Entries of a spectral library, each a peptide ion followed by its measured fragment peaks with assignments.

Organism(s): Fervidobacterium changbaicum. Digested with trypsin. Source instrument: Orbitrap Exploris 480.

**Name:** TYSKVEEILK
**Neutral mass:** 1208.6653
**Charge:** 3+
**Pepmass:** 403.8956
MZ rel_int assignment
120.0805 0.275
129.1020 1.000 y1-H2O
130.0659 0.029
130.0862 0.162 y1-NH3
136.0754 0.461 Imm-Y
141.0656 0.035
143.1175 0.028
147.1127 0.226 y1
157.1331 0.066
158.0928 0.050
169.0607 0.074
169.1335 0.054
171.1122 0.029
174.0911 0.032
175.1185 0.166
185.0804 0.030
185.1279 0.032
185.1626 0.027
186.0866 0.164
192.1015 0.051
193.0978 0.044
198.1235 0.040
200.1392 0.035
207.1118 0.032
216.1335 0.122
219.1106 0.045
223.1090 0.043
226.5358 0.214
226.5680 0.235
229.1188 0.030
237.1230 0.496 a2
248.0424 0.087
249.0402 0.125
251.1018 0.030
254.1498 0.036
260.1968 0.105 y2
262.1401 0.108
276.1692 0.116
288.2027 0.098
299.1674 0.027
353.2160 0.064
358.1616 0.059 int(VEE)
363.1950 0.032
373.2804 0.034 y3
375.2317 0.038
386.2116 0.058
387.1961 0.039
394.1020 0.026
409.2081 0.094
410.2058 0.031
429.7645 0.050 y7 2+
471.2443 0.056 int(VEEI)
473.2821 0.123 y8 2+
502.3157 0.037 y4
508.2755 0.045
554.8142 0.031 y9 2+
555.3099 0.035
557.8235 0.049
621.3539 0.031
623.3420 0.057
631.3663 0.099 y5
730.4324 0.267 y6
858.5269 0.062 y7
945.5617 0.035 y8
END
Match probability: 99%

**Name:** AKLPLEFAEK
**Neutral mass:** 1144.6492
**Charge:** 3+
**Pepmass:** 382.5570
MZ rel_int assignment
120.0699 0.061
120.0807 1.000 Imm-F
128.1069 0.052
129.1021 0.960 y1-H2O
130.0499 0.095
130.0864 0.318 y1-NH3
136.0755 0.414
147.1126 0.661 y1
165.1022 0.051
173.0923 0.058 int(AE-CO)
175.1186 0.049
183.1487 0.172 int(LP-CO)
191.1180 0.148 int(FA-CO)
191.6443 0.565
200.1393 0.334 b2
201.0868 0.170 int(AE)
210.1238 0.047
211.1445 0.146 int(LP)
219.1131 0.224 int(FA)
226.5301 0.111
226.5613 0.591
231.1123 0.123
240.1345 0.136
244.1680 0.061
247.6339 0.085 y4 2+
248.1859 0.106
249.1237 0.084 int(EF-CO)
252.1711 0.067
254.1503 0.049
258.1444 0.503 y2-H2O
270.1814 0.132
276.1551 0.383 y2
277.1183 0.083 int(EF)
295.2130 0.370 b3-H2O
296.2097 0.046
297.1928 0.082
302.1505 0.051
311.1708 0.066
313.2234 0.325 b3
324.2276 0.047 int(LPL)
330.1473 0.061 int(EFA-H2O)
339.2386 0.112 int(KLP)
340.1867 0.122 int(PLE)
347.1918 0.630 y3
348.1548 0.101 int(EFA)
367.2336 0.504
393.2477 0.104 b4-NH3
410.2751 0.492 b4
417.2234 0.079 y7 2+
452.3221 0.068 int(KLPL)
480.3190 0.234
494.2599 0.631 y4
495.3601 0.065
496.2739 0.064
523.3610 0.173 b5
564.3160 0.057
581.3607 0.046
583.3484 0.093
605.2932 0.278 y5-H2O
609.3533 0.057
623.3043 0.329 y5
652.4023 0.062 b6
736.3856 0.070 y6
833.4402 0.073 y7
END
Match probability: 99%

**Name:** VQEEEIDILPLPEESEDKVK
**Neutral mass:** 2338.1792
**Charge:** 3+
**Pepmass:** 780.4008
MZ rel_int assignment
120.0810 0.173
129.1024 0.142 y1-H2O
130.0863 0.075 y1-NH3
133.0425 0.062
136.0764 0.097
147.1128 0.089 y1
175.1193 0.077
183.1487 0.340 int(LP-CO)
199.1798 0.057
200.1408 0.078 a2
201.1235 0.085 int(ID-CO)
211.1078 0.162 b2-NH3
211.1438 0.164 int(LP)
226.5584 0.597
227.1030 0.064 int(PE)
228.1335 0.405 b2
229.1185 0.091 int(ID)
229.1541 0.160 y2-NH3
241.0818 0.092 int(EE-H2O)
258.1088 0.078 int(QE)
259.0921 0.094 int(EE)
276.1021 0.074
342.2037 0.066 int(IDI)
357.1774 0.169 b3
358.1649 0.085
370.1248 0.082
388.1385 0.101
483.2131 0.064
486.2185 0.073 b4
516.1887 0.070
521.7664 0.059
530.7617 0.439 y9 2+
598.2402 0.121 b5-NH3
615.2659 0.127 b5
616.2465 0.154
635.8286 0.161 y11 2+
687.2516 0.059 int(PEESED)
701.3249 0.056
705.3732 0.093 y6
728.3470 0.095 b6
729.3356 0.122
730.8232 0.060
739.4002 0.064
797.3868 0.096
815.3524 0.129
834.4222 0.086 y7
843.3788 0.318 b7
896.4052 0.059
914.4304 0.157
919.9780 0.143
956.4575 0.148 b8
957.4417 0.071
963.4657 0.074 y8
1042.5187 0.064 y9-H2O
1043.4729 0.065
1060.5153 1.000 y9
1069.5106 0.088
1124.5552 0.121
1133.5354 0.086
1173.5931 0.101 y10
1174.5714 0.074
1270.6515 0.979 y11
1272.6417 0.240
1383.7335 0.148 y12
END
Match probability: 99%